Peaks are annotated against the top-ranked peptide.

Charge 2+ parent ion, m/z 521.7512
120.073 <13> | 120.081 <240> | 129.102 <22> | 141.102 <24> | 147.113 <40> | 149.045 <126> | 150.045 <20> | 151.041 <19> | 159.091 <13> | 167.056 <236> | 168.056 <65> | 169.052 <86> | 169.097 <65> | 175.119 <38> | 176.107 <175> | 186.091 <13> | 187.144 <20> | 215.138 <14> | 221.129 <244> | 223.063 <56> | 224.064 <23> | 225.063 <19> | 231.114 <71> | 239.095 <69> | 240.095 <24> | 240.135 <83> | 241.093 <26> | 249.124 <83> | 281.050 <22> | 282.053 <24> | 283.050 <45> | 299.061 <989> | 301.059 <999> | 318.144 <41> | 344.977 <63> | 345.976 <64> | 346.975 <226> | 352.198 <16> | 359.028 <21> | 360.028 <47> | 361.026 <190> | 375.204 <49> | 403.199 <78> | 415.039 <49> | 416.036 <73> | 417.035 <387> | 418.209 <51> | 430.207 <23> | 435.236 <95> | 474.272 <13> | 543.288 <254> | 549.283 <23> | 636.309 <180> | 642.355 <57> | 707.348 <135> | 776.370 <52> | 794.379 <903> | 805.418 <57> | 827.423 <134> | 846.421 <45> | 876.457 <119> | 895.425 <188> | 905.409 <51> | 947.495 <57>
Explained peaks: y1 +R (175.119), y3 +PY (435.236), y4 +N (549.283), y5 +S (636.309), y6 +A (707.348), y7 +S (794.379), y8 +T (895.425), b2 +FT (249.124), y3-NH3 (418.209), y7-H2O (776.370), b2-H2O (231.114), b3-H2O (318.144), a2 (221.129), F immonium (120.081)
Leading candidate: FTSASNPYR
Probability correct: 0.99
Mods: none
Formula: C46H67N13O15
Calculated mass: 1041.4880 Da
Matched intensity: 30%
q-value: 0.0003
Organism: Trichoplusia ni
Residues the ladder does not order: P7-Y8

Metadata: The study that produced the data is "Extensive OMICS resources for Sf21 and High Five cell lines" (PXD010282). The study's record names Spodoptera frugiperda and Trichoplusia ni. Sample details: strain: High Five; material: cells; extract: tryptic peptides, high pH reversed-phase prefractionated; method: MaxQuant Andromeda peak list, HCD FTMS. enzyme=trypsin. Fragments with a clear isotope pattern were recalculated as singly charged ions.